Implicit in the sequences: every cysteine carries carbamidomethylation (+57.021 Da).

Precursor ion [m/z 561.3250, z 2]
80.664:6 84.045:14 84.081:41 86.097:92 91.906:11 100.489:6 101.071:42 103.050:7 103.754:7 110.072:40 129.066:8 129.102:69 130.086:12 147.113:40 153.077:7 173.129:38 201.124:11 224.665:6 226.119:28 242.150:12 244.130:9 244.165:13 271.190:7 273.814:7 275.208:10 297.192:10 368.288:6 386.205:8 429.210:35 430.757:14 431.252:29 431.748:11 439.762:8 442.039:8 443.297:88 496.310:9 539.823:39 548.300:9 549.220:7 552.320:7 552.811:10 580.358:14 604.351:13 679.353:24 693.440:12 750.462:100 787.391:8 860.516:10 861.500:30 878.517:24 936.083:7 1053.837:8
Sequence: [Carbamyl]-SIQGIHPAKK
Probability correct: 99%
Other possibilities: none found
Monoisotopic mass: 1120.6353 Da | Error: +0.1 ppm | Matched intensity: 75% | Bond coverage: 8 of 9 | Source protein: RNA-binding protein 33 (RBM33, Q96EV2) | Observed mass: 1120.635 Da
Assignments:
| m/z | ion |
|---|---|
| 84.05 | imm Q-NH3 |
| 84.08 | imm K-NH3 |
| 86.10 | imm L/I |
| 101.07 | imm Q |
| 103.05 | a1 |
| 110.07 | imm H |
| 129.10 | y1-H2O |
| 130.09 | y1-NH3 |
| 147.11 | y1 |
| 226.12 | b2-H2O |
| 242.15 | internal IQ |
| 244.13 | b2 |
| 275.21 | y2 |
| 297.19 | internal PAK |
| 429.21 | b4 |
| 431.25 | y8-NH3^2+ |
| 439.76 | y8^2+ |
| 443.30 | y4 |
| 496.31 | y9^2+ |
| 552.32 | precursor-H2O^2+ |
| 552.81 | precursor-NH3^2+ |
| 580.36 | y5 |
| 679.35 | b6 |
| 693.44 | y6 |
| 750.46 | y7 |
| 861.50 | y8-NH3 |
| 878.52 | y8 |

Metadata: The biological source of the sample is Homo sapiens. Sample conditions: strain: U2OS; extract: His10-SUMO-2 conjugate purification (denaturing). Cleaved with trypsin. Ions fragmented via HCD.